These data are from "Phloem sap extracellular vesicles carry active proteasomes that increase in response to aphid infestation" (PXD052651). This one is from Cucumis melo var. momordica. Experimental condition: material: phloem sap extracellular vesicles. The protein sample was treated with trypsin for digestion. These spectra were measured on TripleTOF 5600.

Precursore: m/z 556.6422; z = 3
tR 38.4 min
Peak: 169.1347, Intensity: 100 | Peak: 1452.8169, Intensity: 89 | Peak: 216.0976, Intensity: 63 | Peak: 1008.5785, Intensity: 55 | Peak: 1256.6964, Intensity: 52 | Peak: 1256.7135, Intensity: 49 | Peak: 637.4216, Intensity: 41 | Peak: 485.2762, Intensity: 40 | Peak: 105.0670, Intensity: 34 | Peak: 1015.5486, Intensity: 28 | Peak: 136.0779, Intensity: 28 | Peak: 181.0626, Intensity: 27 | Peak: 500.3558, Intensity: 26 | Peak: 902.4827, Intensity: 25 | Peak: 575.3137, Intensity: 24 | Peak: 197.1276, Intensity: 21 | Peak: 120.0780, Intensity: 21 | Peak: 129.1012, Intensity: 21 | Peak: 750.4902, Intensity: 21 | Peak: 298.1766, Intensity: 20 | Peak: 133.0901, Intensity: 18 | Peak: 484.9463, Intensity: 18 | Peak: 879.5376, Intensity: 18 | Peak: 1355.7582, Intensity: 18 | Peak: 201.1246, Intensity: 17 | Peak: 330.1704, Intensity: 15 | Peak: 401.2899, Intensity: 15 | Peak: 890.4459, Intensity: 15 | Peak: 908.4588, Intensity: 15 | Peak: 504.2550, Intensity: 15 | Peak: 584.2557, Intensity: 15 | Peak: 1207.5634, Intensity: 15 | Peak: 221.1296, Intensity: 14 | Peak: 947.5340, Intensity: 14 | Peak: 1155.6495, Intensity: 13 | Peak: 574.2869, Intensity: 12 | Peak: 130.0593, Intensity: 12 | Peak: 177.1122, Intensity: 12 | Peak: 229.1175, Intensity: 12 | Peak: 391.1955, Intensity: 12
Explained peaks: imm. F at 120.0780; int. PV-CO at 169.1347; int. PV at 197.1276; int. VT at 201.1246; b2 at 216.0976; int. PVT at 298.1766; y3 at 401.2899; y12³⁺ at 484.9463; y4 at 500.3558; int. PVTFE at 574.2869; y5 at 637.4216; y6 at 750.4902; y7 at 879.5376; y8 at 1008.5785; y9 at 1155.6495; y10 at 1256.6964; y11 at 1355.7582; y12 at 1452.8169
Call: SQPVTFEELHVLLR
Confidence: 99%
Chemical formula: C76H122N20O22 | Share of listed intensity explained: 57% | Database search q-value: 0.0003 | Measured neutral mass: 1666.905 Da | Residues the ladder does not order: S1-Q2, L12-R14